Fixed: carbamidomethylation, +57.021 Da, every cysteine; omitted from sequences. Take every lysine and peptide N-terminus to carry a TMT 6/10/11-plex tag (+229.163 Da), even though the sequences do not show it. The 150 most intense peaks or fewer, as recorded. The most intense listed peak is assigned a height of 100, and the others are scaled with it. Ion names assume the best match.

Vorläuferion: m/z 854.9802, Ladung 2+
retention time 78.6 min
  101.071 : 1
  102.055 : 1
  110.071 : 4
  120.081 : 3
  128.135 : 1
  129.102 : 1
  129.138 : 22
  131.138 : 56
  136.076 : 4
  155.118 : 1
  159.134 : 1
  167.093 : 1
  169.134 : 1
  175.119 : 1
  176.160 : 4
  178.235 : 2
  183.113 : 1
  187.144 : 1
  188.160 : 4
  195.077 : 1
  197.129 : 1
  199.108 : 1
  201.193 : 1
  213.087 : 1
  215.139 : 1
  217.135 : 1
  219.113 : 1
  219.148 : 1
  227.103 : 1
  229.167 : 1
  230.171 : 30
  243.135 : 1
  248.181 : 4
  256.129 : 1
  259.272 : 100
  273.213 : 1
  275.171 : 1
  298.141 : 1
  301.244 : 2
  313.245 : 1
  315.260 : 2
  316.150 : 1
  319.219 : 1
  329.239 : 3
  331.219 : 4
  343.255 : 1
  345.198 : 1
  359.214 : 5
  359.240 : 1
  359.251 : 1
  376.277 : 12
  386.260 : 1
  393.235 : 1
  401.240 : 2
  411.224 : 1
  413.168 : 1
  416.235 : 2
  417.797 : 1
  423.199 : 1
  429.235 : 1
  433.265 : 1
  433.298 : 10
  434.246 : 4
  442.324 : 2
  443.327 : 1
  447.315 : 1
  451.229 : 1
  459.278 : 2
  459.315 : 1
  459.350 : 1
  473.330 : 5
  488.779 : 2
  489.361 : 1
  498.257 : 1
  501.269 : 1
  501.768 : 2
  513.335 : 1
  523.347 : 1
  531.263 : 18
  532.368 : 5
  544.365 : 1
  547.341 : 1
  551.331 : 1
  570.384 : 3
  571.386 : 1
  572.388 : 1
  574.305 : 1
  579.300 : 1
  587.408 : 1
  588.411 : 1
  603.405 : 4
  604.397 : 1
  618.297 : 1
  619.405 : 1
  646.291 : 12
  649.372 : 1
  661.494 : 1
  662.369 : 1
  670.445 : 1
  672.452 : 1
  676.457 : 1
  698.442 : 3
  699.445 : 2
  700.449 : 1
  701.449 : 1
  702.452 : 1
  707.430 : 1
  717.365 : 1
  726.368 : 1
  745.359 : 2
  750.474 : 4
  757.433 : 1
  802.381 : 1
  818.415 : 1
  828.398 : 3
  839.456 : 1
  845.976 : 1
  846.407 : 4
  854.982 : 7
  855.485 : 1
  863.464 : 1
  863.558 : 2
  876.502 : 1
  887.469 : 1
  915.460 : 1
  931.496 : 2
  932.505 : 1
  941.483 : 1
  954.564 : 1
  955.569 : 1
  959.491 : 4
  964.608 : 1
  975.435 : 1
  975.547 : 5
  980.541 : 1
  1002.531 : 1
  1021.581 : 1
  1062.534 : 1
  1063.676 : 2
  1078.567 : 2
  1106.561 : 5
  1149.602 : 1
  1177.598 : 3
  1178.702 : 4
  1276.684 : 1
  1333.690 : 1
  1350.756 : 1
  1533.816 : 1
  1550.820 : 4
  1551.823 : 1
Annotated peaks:
y1	376.277
y2	433.298
y4	603.405
y5	750.474
y6	863.558
y7	964.608
y10	1350.756
b1	359.214
b4	745.359
b5	846.407
b6	959.491
b7	1106.561
b10	1333.690
y1-17	359.251
b5-18	828.398
b6-18	941.483
a1	331.219
a2	459.278
a4	717.365
a5	818.415
a6	931.496
a7	1078.567
p-18(2+)	845.976
p(2+)	854.982
Imm-Q	101.071
Imm-E	102.055
Imm-F	120.081
intact tag	230.171
tag reporter	128.135
tag reporter	129.138
tag reporter	131.138
p(2+) isotope	855.485
a6 isotope	932.505
Top candidate: EQEETLFIGGK (65%); or EQEETFLIGGK (10%); or anything else (25%)
Two adjacent residues could be the other way round.
Measured neutral mass: 1707.946 Da

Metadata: The sample was prepared from Bacillus subtilis PY79. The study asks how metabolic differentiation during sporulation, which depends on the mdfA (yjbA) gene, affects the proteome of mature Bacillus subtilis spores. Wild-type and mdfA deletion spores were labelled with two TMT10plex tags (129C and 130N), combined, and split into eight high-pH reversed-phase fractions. Sample conditions: strain: PY79; material: mature spores; extract: high pH reversed-phase peptide fraction; fraction: 3. The protease here was trypsin. MS used: Orbitrap Fusion.